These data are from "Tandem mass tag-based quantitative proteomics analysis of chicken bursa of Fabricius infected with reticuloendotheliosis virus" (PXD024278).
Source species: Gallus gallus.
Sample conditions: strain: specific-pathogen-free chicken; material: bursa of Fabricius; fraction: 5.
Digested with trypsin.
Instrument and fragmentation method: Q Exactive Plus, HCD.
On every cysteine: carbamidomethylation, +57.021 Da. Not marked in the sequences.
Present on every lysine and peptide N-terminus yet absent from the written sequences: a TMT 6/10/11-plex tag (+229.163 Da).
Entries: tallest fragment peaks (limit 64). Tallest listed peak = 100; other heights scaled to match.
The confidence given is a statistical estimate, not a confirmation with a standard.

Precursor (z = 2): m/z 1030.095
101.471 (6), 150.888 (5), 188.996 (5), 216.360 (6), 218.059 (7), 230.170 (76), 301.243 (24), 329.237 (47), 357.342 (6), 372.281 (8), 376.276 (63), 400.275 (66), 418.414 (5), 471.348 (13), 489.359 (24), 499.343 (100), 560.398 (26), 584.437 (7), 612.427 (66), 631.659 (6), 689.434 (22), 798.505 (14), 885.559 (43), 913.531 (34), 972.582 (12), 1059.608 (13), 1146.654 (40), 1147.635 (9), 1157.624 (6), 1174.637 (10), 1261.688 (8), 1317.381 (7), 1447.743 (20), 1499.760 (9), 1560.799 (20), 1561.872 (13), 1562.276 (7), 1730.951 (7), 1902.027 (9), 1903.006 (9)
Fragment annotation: 376.276 is y1+ | 489.359 is y2+ | 560.398 is y3+ | 689.434 is y4+ | 885.559 is y6+ | 972.582 is y7+ | 1059.608 is y8+ | 1146.654 is y9+ | 1261.688 is y10+ | 1447.743 is y11+ | 1730.951 is y14+ | 329.237 is b1+ | 400.275 is b2+ | 499.343 is b3+ | 612.427 is b4+ | 798.505 is b5+ | 913.531 is b6+ | 1174.637 is b9+ | 301.243 is a1+ | 372.281 is a2+ | 471.348 is a3+ | 230.170 is whole tag
Sequence: VAVIWDSSSPVEALK
Match probability: 0.99
Mods: only the fixed ones
Molecular formula: C89[13C]8H157N19[15N]2O27
Explained intensity: 84%
Bond coverage: 13 of 14
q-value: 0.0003
Source protein: Anamorsin (CIAPIN1, Q5ZJA2)
Residues: 12-26
Species: Gallus gallus
Residues the ladder does not order: P10-V11